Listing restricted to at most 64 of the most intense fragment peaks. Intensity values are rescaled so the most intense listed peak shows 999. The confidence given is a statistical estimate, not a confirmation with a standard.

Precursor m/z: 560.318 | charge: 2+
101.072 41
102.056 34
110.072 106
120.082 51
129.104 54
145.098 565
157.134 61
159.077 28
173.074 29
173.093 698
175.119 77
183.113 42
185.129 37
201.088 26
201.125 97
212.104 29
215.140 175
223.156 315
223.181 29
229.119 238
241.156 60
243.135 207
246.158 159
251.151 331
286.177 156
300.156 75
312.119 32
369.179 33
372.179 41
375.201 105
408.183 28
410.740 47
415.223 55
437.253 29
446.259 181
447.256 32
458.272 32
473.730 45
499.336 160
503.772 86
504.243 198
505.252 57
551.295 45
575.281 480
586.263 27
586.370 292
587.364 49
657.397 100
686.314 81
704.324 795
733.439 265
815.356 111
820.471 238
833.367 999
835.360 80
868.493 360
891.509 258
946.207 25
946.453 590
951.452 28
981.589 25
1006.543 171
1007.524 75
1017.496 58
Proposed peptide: LDASFSPVRK
Posterior probability: 0.99
Next best: none close
Elemental formula: C50H82N14O15
Organism: Nitratidesulfovibrio vulgaris
Precursor neutral mass: 1118.621 Da
Order taken from the database: P7-K10
Fragment matches: 586.370 -> y5; 733.439 -> y6; 891.509 -> y8; 229.119 -> b2; 820.471 -> y7; 446.259 -> y8++; 1006.543 -> y9; 499.336 -> y4; 201.125 -> a2; 503.772 -> y9++; 300.156 -> b3; 129.104 -> y1-H2O; 120.082 -> immonium F; 410.740 -> y7++; 369.179 -> b4-H2O; 437.253 -> y8-H2O++
Probably co-isolated: TALEEAEEAR, charge 2, m/z 559.77; its peaks: 173.093 -> b2; 175.119 -> y1; 246.158 -> y2; 286.177 -> b3; 375.201 -> y3; 415.223 -> b4; 504.243 -> y4; 575.281 -> y5; 704.324 -> y6; 833.367 -> y7; 946.453 -> y8; 1017.496 -> y9

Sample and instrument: Species in the dataset: Nitratidesulfovibrio vulgaris str. Hildenborough and Methanococcus maripaludis S2. Sample conditions: material: whole cells; medium: CCMA medium, anaerobic, 37 °C; time: stationary phase. Proteolytic enzyme: trypsin. Fragment spectra were generated by HCD and measured on Orbitrap Exploris 480.